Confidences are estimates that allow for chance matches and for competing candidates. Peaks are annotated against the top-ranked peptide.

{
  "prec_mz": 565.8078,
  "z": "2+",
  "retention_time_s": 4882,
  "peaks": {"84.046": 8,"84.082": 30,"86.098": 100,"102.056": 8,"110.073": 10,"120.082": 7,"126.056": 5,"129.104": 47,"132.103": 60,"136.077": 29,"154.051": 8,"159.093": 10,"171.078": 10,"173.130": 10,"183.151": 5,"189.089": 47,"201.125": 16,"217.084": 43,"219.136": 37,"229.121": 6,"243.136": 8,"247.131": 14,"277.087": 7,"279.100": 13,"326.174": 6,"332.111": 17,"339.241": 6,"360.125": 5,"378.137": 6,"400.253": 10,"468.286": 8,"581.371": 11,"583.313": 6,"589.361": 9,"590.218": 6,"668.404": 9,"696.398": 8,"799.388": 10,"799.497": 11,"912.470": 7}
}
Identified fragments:
84.046	imm(E-18)
84.082	imm(K-17)
86.098	imm(L/I)
102.056	imm(E)
132.103	y1
189.089	a2
201.125	y2-18
217.084	b2
219.136	y2
243.136	int EI
326.174	int DPI
332.111	b3
339.241	int PIK
400.253	y7(2+)
468.286	int PIKE
581.371	int PIKEI
589.361	y5
668.404	int PIKEIS
799.388	b7
799.497	y7
912.470	b8
Candidate peptides: {"SEDPIKEISL": "99%"}
Precursor mass error: +12.7 ppm
Share of listed intensity explained: 68%
Bond coverage: 6 of 9
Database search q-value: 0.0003
Source protein: DBF4-type zinc finger-containing protein 2 (ZDBF2, Q9HCK1)
Position in protein: 931-940
Taxon: Homo sapiens
Observed mass: 1129.601 Da
Residues the ladder does not order: S1-E2, P4-I5, K6-E7

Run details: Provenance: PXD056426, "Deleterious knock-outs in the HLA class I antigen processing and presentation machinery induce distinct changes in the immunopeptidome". The biological source of the sample is Homo sapiens. Sample conditions: strain: HAP1; material: cultured cells; extract: HLA class I immunopeptides (W6/32 immunoprecipitation). Keep in mind that nobody digested this sample with a protease before measuring it. Which instrument and fragmentation? Q Exactive HF and HCD.